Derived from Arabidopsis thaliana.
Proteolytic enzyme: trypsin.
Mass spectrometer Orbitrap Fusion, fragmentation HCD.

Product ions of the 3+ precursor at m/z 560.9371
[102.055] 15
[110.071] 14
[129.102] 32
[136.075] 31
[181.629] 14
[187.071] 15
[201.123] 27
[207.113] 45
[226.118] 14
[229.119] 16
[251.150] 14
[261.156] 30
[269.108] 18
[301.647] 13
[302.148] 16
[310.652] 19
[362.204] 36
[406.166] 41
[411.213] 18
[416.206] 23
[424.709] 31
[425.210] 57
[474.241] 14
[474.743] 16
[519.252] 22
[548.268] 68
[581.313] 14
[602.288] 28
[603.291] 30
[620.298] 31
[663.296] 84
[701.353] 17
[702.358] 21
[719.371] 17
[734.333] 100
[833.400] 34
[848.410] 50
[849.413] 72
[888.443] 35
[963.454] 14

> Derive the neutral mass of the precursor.
Multiplying (m/z − 1.00728) by 3 gives a neutral mass of 1679.789 Da.

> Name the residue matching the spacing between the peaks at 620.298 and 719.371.
That is a gap of 99.073, so it matches valine (V) (residue mass 99.068).

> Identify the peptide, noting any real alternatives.
MHHLTVEVADGETNK
Estimated probability: 99%

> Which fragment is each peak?
261.156: y2; 362.204: y3; 548.268: y5; 663.296: y6; 734.333: y7; 833.400: y8; 269.108: b2; 406.166: b3; 519.252: b4; 620.298: b5; 310.652: b5^2; 719.371: b6; 848.410: b7; 424.709: b7^2; 474.241: b8^2; 129.102: y1-H2O; 602.288: b5-H2O; 301.647: b5-H2O^2; 701.353: b6-H2O; 187.071: internal AD; 201.123: internal TV; 229.119: internal VE; 251.150: internal HL; 102.055: imm(E); 110.071: imm(H); 474.743: b8^2 13C

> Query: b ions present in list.
b2, b3, b4, b5, b6, b7 and b8.